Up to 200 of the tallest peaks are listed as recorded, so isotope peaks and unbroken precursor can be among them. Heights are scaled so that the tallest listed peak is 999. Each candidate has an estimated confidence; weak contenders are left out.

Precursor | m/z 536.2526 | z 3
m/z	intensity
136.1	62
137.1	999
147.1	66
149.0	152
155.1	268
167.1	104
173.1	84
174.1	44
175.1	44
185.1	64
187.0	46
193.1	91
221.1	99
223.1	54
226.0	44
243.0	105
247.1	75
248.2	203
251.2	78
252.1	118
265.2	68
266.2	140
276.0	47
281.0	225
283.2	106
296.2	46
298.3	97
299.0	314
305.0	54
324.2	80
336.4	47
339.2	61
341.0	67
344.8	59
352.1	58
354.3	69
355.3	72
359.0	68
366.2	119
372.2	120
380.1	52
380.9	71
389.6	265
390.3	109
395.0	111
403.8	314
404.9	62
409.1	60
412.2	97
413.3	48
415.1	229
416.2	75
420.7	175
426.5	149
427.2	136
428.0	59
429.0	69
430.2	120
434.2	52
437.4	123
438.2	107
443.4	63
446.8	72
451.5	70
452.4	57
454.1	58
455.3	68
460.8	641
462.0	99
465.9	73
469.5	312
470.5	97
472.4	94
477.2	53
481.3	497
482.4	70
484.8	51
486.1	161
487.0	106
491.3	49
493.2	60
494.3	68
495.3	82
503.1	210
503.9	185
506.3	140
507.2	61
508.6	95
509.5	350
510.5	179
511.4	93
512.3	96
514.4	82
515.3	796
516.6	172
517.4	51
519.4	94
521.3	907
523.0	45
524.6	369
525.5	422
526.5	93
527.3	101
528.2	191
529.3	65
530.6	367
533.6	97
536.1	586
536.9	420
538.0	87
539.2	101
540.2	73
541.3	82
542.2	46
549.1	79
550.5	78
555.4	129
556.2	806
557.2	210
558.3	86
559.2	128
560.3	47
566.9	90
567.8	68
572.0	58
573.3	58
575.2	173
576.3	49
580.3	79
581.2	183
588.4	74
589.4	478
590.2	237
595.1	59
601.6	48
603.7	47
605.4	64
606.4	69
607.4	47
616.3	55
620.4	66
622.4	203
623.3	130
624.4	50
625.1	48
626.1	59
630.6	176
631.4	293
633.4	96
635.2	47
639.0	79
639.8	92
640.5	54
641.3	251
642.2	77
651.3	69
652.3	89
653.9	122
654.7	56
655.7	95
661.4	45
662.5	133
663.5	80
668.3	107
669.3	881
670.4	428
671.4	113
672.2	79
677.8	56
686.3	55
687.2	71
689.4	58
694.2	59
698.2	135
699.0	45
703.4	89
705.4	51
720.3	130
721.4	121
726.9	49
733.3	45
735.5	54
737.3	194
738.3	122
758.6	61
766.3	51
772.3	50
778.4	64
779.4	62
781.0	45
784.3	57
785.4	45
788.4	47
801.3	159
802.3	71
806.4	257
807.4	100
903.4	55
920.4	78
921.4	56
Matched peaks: 137.1: y1-H2O, 669.3: b5, 556.2: b4, 460.8: b7++, 481.3: y11+++, 589.4: b9++, 670.4: b5 isotope, 524.6: b8++, 530.6: precursor-H2O+++, 403.8: b6++, 155.1: y1, 806.4: b6, 557.2: b4 isotope, 801.3: y6, 427.2: b3, 559.2: y4, 430.2: y3, 283.2: y2, 807.4: b6 isotope, 298.3: b2, 802.3: y6 isotope, 687.2: y5, 560.3: y4 isotope
Leading candidate: R(+10.01)MEELHNQEM(+15.99)QK(+8.01)
Certainty: 99%
Close rivals: n/a
Mods: a heavy SILAC label on R1, oxidation on M10 and a heavy SILAC label on K12
Mass error: +0.1 ppm
Intensity explained: 28%
Bond coverage: 11 of 11
Species: Homo sapiens
Residues whose order the peaks leave open: none

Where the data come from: The sample is from Homo sapiens. These spectra were measured on Orbitrap Fusion. Fragment m/z values are accurate only to about 0.5.